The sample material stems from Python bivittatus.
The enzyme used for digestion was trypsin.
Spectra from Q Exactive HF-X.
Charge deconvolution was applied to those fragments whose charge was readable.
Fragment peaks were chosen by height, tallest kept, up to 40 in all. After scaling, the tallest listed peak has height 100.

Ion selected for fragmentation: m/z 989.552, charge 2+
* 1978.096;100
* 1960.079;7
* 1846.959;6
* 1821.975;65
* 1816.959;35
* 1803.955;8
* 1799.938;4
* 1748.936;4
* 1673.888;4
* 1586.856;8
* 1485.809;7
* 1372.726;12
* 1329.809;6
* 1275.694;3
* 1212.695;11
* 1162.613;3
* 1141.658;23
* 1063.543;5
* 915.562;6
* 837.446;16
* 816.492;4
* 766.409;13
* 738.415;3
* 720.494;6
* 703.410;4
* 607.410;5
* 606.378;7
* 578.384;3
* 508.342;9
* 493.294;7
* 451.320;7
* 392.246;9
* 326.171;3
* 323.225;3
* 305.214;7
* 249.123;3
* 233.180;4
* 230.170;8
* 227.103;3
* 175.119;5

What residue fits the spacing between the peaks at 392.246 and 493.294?
It works out to 101.048, which fits threonine (T) (residue mass 101.048).

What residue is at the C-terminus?
R = arginine.

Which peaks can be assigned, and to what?
175.119 y1 +R; 703.410 y6; 816.492 y7 +I; 915.562 y8 +V; 1141.658 y10 +PE; 1212.695 y11 +A; 1372.726 y12 +C[+57.0215]; 1485.809 y13 +L; 1586.856 y14 +T; 392.246 b1 +[+304.2071]-S; 493.294 b2 +T; 606.378 b3 +L; 766.409 b4 +C[+57.0215]; 837.446 b5 +A; 1063.543 b7 +PE; 1162.613 b8 +V; 1275.694 b9 +I; 578.384 a3; 738.415 a4; 1978.096 p; 326.171 internal PEV; 305.214 cleaved tag

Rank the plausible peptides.
[+304.2071]-STLC[+57.0215]APEVISLINTR - confident

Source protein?
FAS-associated factor 2 (LOC103064084, A0A9F2WJP4), residues 191 to 205.

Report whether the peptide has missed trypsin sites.
Zero missed sites.